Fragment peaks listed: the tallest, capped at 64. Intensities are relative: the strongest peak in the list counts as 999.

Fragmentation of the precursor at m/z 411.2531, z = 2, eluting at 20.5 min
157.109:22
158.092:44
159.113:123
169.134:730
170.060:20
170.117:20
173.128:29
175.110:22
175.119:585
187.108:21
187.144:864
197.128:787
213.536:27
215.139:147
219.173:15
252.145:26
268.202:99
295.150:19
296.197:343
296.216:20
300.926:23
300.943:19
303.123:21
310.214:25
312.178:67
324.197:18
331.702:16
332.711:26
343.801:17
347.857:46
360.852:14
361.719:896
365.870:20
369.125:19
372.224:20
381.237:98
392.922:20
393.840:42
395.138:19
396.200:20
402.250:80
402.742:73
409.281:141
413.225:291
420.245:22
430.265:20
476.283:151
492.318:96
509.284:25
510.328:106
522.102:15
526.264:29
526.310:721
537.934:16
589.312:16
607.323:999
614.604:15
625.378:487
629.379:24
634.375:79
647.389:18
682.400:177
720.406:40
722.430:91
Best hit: VPVLTHR (70%)
Peak labels:
361.719,y6++
187.144,internal LT-CO
197.128,b2
169.134,a2
526.310,y4
175.119,y1
625.378,y5
296.197,b3
413.225,y3
215.139,internal LT
409.281,b4
510.328,b5
268.202,a3
492.318,b5-H2O
722.430,y6
402.250,p-H2O++
402.742,p-NH3++
312.178,y2
158.092,y1-NH3
509.284,y4-NH3
310.214,internal PVL
629.379,b6-H2O
157.109,y1-H2O
396.200,y3-NH3
295.150,y2-NH3
647.389,b6
324.197,b6++

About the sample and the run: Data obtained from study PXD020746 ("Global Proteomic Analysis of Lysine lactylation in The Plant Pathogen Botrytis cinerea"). Experimental condition: organism: Botrytis cinerea; strain: B05.10; material: mycelium; genotype: wild type; medium: YEPD; extract: anti-lactyllysine enriched tryptic peptides. Proteins were proteolysed with trypsin. For these measurements the instrument was Q Exactive HF and fragmentation was done by HCD.